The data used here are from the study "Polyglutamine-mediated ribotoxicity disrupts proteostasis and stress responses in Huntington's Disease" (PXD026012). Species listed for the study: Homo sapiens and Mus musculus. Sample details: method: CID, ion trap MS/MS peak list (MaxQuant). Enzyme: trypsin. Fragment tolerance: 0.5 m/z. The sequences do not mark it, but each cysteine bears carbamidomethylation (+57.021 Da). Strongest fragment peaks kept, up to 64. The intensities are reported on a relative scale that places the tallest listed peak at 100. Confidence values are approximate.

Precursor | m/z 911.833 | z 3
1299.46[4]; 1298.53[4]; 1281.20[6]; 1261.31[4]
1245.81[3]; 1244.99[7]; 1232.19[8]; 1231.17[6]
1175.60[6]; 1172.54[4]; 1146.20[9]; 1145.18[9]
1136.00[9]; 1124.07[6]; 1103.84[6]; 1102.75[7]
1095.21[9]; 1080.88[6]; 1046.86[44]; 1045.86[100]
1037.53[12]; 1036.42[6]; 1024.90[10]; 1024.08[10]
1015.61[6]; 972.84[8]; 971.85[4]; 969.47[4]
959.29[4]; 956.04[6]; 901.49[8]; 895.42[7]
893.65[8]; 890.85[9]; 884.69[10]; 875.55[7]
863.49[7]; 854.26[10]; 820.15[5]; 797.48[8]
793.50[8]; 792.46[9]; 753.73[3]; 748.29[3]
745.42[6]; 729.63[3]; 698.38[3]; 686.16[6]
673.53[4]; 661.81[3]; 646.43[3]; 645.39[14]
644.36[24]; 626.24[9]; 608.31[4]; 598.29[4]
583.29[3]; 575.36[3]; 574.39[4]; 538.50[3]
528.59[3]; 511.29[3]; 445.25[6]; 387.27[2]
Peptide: TAVDSGIPLLTNFQVTK(+43.01)LFAEAVQK, outside chance
Peak labels:
* 387.27 = b(4)
* 445.25 = y(4)
* 574.39 = y(5)
* 626.24 = b(7)-H2O
* 644.36 = b(7)
* 792.46 = y(7)
* 854.26 = b(9)
* 1045.86 = y(18)(2+)
* 1136.00 = b(21)-H2O(2+)
* 1145.18 = b(21)(2+)
* 1281.20 = y(23)(2+)